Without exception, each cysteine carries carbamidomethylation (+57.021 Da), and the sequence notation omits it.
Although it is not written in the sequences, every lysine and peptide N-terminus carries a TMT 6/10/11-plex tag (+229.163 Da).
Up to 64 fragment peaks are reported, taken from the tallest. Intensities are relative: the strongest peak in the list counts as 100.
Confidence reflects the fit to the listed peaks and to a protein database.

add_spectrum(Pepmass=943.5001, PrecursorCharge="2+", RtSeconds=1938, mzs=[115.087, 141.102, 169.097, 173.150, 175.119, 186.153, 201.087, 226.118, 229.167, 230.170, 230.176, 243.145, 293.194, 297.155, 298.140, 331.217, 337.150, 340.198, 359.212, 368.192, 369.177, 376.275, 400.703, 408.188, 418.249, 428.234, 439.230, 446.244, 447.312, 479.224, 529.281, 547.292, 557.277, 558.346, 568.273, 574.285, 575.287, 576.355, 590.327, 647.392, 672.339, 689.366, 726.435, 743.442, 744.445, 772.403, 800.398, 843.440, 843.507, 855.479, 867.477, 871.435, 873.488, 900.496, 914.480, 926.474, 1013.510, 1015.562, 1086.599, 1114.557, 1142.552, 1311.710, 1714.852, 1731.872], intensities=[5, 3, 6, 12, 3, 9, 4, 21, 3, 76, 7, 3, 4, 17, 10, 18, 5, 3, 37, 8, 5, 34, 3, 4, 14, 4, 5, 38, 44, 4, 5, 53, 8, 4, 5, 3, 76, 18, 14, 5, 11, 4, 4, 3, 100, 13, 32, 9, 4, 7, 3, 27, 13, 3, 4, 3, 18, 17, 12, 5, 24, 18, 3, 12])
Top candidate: ESEPQAAAEPAEAK
Confidence in the match: 99%
Mods: only the fixed ones | Chemical formula: C75[13C]8H134N18[15N]2O29 | Precursor error: +1.2 ppm | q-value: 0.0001 | Organism: Homo sapiens | Neutral mass: 1884.986 Da | Residues the ladder does not order: none
Peaks accounted for:
- 744.445: y5
- 575.287: b3
- 230.170: cleaved tag
- 547.292: a3
- 447.312: y2
- 446.244: b2
- 359.212: b1
- 376.275: y1
- 800.398: b5
- 871.435: b6
- 1142.552: b9
- 226.118: int(PQ)
- 576.355: y3
- 1311.710: y11
- 1013.510: b8
- 331.217: a1
- 297.155: int(PQA)
- 1015.562: y8
- 418.249: a2
- 873.488: y6
- 772.403: a5
- 1086.599: y9
- 672.339: b4
- 298.140: int(AEP)
- 843.440: a6
- 368.192: int(PQAA)
- 557.277: b3-H2O
- 855.479: y6-H2O
- 169.097: int(PA)
- 568.273: int(PQAAAE)
- 369.177: int(AAEP)
- 647.392: y4
- 439.230: int(PQAAA)
- 1114.557: a9
- 428.234: b2-H2O
- 726.435: y5-H2O
- 558.346: y3-H2O
- 201.087: int(AE)
- 141.102: int(PA-CO)

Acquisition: Origin (species): Homo sapiens. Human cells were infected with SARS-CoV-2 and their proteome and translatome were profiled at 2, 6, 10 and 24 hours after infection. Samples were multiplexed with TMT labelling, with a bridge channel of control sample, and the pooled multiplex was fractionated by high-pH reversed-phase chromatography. The sample: run type: fraction series; material: cells; fraction: 1. The digesting enzyme was trypsin. The instrument was Q Exactive HF, and the fragmentation method was HCD.